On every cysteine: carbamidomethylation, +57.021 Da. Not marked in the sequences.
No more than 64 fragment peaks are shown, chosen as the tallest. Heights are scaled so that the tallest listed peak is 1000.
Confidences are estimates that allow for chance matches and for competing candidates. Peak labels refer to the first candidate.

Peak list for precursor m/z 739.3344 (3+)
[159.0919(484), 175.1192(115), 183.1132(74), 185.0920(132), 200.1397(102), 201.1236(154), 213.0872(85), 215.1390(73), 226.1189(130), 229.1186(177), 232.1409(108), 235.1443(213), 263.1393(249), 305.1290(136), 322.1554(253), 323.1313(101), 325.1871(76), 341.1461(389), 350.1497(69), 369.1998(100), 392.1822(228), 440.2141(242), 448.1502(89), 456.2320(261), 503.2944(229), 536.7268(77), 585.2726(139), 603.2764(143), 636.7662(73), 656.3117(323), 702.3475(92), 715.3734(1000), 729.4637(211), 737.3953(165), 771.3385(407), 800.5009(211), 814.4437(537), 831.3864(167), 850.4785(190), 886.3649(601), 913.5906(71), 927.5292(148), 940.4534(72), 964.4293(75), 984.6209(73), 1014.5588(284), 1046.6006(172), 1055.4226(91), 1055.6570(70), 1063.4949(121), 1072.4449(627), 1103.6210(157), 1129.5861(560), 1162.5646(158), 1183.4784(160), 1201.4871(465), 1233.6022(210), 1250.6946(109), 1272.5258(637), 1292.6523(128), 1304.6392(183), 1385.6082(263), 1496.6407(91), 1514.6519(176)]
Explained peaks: Imm-W = 159.0919, y(1) = 175.1192, a(2) = 185.0920, int VE-CO = 201.1236, b(2) = 213.0872, int PQ = 226.1189, int VE = 229.1186, y(2) = 232.1409, int VY-CO = 235.1443, int VY = 263.1393, b(3)-H2O = 323.1313, int PQV = 325.1871, b(3) = 341.1461, y(3) = 369.1998, int YVE = 392.1822, b(4) = 440.2141, y(4) = 456.2320, y(9)++ = 536.7268, y(5) = 585.2726, b(5) = 603.2764, y(11)++ = 636.7662, y(6) = 656.3117, b(6) = 702.3475, y(7) = 771.3385, b(7) = 831.3864, y(8) = 886.3649, y(9)-NH3 = 1055.4226, y(9) = 1072.4449, y(10)-H2O = 1183.4784, y(10) = 1201.4871, y(11) = 1272.5258, y(12) = 1385.6082, y(13)-H2O = 1496.6407, y(13) = 1514.6519
Proposed peptides:
* DPQVYVEIAEWDDAESHGR - 99%
PTMs: none | Calculated monoisotopic mass: 2214.9818 Da | Intensity explained: 57% | Backbone bonds with an ion: 17 of 18 | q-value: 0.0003 | Source protein: Long-chain-fatty-acid--CoA ligase (lcfB1, A0ABY3YSN3) | Location: 594-612

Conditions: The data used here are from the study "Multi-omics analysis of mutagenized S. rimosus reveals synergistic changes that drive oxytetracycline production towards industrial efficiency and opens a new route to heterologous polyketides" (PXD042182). The analysed material came from Streptomyces rimosus subsp. rimosus. Experimental condition: material: cells. Proteins were cut into peptides with trypsin. Mass spectrometer: Q Exactive HF. Processing: isotope clusters collapsed and converted to charge 1; other peaks left as measured.